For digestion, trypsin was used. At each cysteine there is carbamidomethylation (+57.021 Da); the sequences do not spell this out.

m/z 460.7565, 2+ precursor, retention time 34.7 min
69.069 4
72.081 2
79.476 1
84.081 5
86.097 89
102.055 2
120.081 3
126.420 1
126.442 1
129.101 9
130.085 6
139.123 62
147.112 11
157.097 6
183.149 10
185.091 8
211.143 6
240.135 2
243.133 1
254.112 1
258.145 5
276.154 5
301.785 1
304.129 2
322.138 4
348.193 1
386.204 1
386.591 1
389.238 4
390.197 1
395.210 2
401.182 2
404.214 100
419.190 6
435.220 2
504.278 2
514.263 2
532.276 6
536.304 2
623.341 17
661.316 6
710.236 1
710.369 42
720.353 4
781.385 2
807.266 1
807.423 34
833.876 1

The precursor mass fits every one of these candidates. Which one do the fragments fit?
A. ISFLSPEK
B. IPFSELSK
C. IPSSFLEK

Candidate C: IPSSFLEK.

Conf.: near certain
Identified fragments: 84.081 is immonium K-NH3, 86.097 is immonium L/I, 102.055 is immonium E, 120.081 is immonium F, 129.101 is y1-H2O, 130.085 is y1-NH3, 147.112 is y1, 157.097 is internal PS-CO, 183.149 is a2, 185.091 is internal PS, 211.143 is b2, 243.133 is internal LE, 258.145 is y2-H2O, 276.154 is y2, 304.129 is internal SSF-H2O, 322.138 is internal SSF, 348.193 is internal SFL, 389.238 is y3, 395.210 is y7-H2O^2, 404.214 is y7^2, 419.190 is internal PSSF, 435.220 is internal SSFL, 504.278 is a5, 514.263 is b5-H2O, 532.276 is b5, 536.304 is y4, 623.341 is y5, 661.316 is internal PSSFLE, 710.369 is y6, 807.423 is y7